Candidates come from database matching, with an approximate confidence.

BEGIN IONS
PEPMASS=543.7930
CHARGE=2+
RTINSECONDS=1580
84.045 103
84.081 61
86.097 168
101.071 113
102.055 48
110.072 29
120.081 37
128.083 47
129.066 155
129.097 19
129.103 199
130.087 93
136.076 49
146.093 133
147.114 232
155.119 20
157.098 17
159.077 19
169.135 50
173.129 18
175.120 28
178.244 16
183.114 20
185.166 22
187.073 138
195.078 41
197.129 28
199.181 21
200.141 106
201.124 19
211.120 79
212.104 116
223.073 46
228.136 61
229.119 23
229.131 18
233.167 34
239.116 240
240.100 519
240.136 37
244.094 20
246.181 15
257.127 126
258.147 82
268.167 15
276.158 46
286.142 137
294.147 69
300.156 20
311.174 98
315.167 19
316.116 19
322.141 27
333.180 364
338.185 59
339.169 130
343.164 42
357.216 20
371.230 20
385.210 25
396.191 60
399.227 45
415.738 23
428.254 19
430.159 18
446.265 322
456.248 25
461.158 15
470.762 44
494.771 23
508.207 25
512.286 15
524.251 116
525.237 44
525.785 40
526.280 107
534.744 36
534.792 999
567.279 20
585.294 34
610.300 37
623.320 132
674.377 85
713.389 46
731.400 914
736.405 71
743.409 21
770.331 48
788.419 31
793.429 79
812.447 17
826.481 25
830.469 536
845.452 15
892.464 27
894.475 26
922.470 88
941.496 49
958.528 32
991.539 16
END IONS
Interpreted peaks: 147.114 = y1+ +K | 276.158 = y2+ +E | 333.180 = y3+ +G | 446.265 = y4+ +L | 674.377 = y6+ +EV | 731.400 = y7+ +G | 830.469 = y8+ +V | 415.738 = y8++ | 958.528 = y9+ +Q | 257.127 = b2+ +QQ | 129.103 = y1-H2O+ | 130.087 = y1-NH3+ | 258.147 = y2-H2O+ | 315.167 = y3-H2O+ | 428.254 = y4-H2O+ | 713.389 = y7-H2O+ | 941.496 = y9-NH3+ | 470.762 = y9-H2O++ | 239.116 = b2-H2O+ | 240.100 = b2-NH3+ | 338.185 = b3-H2O+ | 339.169 = b3-NH3+ | 396.191 = b4-NH3+ | 524.251 = b5-H2O+ | 525.237 = b5-NH3+ | 623.320 = b6-H2O+ | 736.405 = b7-H2O+ | 793.429 = b8-H2O+ | 922.470 = b9-H2O+ | 101.071 = a1+ | 229.131 = a2+ | 534.792 = precursor-H2O++ | 157.098 = VG internal | 159.077 = GE-CO internal | 187.073 = GE internal | 200.141 = QV-CO internal | 201.124 = EV-CO internal | 228.136 = QV internal | 229.119 = EV internal | 286.142 = VGE internal | 300.156 = LGE internal | 385.210 = VGEV internal | 399.227 = GEVL internal | 84.045 = imm. E-H2O | 84.081 = imm. K-NH3 | 86.097 = imm. L/I | 102.055 = imm. E
Best match: QQVGEVLGEK
Certainty: near certain
Alternatives: none
Molecular formula: C46H79N13O17
Monoisotopic mass: 1085.5717 Da
Mass error: -0.2 ppm
Explained intensity: 77%
Bond coverage: 8 of 9
Observed mass: 1085.571 Da

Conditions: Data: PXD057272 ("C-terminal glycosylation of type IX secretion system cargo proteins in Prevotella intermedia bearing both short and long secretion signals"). Derived from Prevotella intermedia ATCC 25611 = DSM 20706. Experimental condition: strain: ATCC 25611; medium: brain-heart infusion and tryptic soy broth with hemin, vitamin K and cysteine; time: 24 h growth. Protease: trypsin. Instrument: Orbitrap Fusion Lumos.